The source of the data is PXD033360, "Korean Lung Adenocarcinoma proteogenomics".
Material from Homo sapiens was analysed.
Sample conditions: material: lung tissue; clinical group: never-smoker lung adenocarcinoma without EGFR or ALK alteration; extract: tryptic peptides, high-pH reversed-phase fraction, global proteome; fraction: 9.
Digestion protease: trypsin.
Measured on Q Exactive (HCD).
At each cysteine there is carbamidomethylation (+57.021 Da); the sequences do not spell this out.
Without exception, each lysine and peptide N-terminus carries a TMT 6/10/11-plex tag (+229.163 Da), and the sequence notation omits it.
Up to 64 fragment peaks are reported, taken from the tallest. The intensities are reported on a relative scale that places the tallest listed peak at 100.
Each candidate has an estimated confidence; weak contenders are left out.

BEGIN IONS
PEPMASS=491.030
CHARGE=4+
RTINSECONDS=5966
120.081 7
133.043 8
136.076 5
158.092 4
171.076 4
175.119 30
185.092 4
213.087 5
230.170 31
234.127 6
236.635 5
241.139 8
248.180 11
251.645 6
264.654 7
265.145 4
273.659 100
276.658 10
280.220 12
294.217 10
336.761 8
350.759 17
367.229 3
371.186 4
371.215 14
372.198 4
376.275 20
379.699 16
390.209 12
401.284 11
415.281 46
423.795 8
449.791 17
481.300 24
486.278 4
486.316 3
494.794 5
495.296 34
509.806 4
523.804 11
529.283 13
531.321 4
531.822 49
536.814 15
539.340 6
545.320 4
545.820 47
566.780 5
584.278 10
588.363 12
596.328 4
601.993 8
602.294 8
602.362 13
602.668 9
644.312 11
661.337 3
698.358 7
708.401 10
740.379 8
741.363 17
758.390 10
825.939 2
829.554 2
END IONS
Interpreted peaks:
133.043,immonium C(cam)
158.092,y_1-NH3+
175.119,y_1+
185.092,internal PD-CO
213.087,internal PD
230.170,intact tag
236.635,y_4-NH3++
264.654,y_5-H2O++
265.145,y_5-NH3++
273.659,y_5++
294.217,b_1++
350.759,b_2++
371.186,y_7-NH3++
371.215,y_3-NH3+
372.198,internal GTGR
379.699,y_7++
415.281,b_3++
495.296,b_4++
529.283,y_5-NH3+
536.814,b_5-H2O++
545.820,b_5++
566.780,y_10++
584.278,internal PDGTGR
596.328,b_12+++
602.362,b_6++
644.312,y_6-NH3+
661.337,y_6+
708.401,b_8++
740.379,y_7-H2O+
741.363,y_7-NH3+
758.390,y_7+
829.554,b_3+
Best hit: KLECTLPDGTGRR
P(correct): 0.99
Competing matches: nothing close
Modifications: only the fixed ones
Chemical formula: C77[13C]8H147N23[15N]2O25S
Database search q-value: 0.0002
Protein's organism: Homo sapiens
Observed mass: 1960.091 Da
Stretches of unproven order: G9-R12